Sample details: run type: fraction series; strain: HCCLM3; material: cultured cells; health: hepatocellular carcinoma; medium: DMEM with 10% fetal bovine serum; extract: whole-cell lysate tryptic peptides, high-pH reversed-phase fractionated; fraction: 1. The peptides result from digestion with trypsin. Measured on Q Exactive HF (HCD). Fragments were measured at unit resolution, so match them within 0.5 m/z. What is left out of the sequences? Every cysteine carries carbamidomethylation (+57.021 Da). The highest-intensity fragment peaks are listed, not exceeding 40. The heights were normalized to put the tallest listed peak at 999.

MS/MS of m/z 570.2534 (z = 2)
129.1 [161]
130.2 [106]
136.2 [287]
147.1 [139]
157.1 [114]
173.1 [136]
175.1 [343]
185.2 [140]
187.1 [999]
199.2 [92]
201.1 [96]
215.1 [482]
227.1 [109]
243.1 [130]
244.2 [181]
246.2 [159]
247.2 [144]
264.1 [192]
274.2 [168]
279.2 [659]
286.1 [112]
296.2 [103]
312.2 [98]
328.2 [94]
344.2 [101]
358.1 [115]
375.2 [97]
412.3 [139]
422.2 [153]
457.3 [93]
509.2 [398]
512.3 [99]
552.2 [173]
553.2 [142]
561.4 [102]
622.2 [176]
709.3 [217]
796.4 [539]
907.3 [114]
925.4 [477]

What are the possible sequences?
DVESSLSSCR (0.99)

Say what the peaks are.
y1-H2O at 157.1, y1 at 175.1, a2 at 187.1, b2 at 215.1, b3 at 344.2, y3 at 422.2, y4 at 509.2, prec-H2O 2+ at 561.4, y5 at 622.2, y6 at 709.3, y7 at 796.4, y8 at 925.4

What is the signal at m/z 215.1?
The peak at m/z 215.1 belongs to b2, i.e. the first 2 residues (DV), charge 1+.